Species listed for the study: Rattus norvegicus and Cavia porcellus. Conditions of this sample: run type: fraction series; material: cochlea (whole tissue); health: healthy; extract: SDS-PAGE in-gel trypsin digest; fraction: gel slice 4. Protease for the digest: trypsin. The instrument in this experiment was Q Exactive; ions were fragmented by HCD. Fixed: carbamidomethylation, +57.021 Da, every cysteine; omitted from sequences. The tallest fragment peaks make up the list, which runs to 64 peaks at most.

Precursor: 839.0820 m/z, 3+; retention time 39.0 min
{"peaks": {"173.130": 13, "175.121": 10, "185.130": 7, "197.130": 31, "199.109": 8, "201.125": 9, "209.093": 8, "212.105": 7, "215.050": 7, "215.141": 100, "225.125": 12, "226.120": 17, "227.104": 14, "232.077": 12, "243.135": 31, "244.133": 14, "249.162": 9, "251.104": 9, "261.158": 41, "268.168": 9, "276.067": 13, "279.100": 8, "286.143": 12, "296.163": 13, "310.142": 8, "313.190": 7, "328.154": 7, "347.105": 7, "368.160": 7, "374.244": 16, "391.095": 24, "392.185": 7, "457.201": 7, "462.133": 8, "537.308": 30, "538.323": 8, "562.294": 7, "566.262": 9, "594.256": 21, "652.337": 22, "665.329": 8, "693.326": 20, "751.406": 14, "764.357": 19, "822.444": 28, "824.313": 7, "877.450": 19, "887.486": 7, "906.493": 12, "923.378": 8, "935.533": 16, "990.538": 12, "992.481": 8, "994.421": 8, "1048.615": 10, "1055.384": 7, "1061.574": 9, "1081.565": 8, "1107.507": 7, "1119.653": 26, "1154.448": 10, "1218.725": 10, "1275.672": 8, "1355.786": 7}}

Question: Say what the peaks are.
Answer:
261.158 y2 +NK
374.244 y3 +L
537.308 y4 +Y
652.337 y5 +D
751.406 y6 +V
822.444 y7 +A
935.533 y8 +I
1048.615 y9 +L
1119.653 y10 +A
1218.725 y11 +V
1355.786 y12 +H
906.493 y16++
243.135 b2 +EL
244.133 y2-NH3
225.125 b2-H2O
296.163 b3-H2O
215.141 a2
185.130 internal-LA
199.109 internal-PE-CO
209.093 internal-PE-H2O
227.104 internal-PE
232.077 internal-AC
251.104 internal-DY-CO
276.067 internal-CD
279.100 internal-DY
286.143 internal-AVD
310.142 internal-PET-H2O
328.154 internal-PET
347.105 internal-ACD
368.160 internal-TEH
391.095 internal-CDD
392.185 internal-DYL
457.201 internal-PETE
462.133 internal-ACDD
594.256 internal-PETEH
693.326 internal-PETEHV

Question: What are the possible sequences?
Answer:
- ELACDDPETEHVALIAVDYLNK, probability 99%

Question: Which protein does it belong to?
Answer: Alpha-2-HS-glycoprotein (Ahsg, P24090, Rattus norvegicus), residues 29 to 50.

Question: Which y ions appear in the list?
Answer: y2, y3, y4, y5, y6, y7, y8, y9, y10, y11, y12 and y16.

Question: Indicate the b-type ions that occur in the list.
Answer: b2.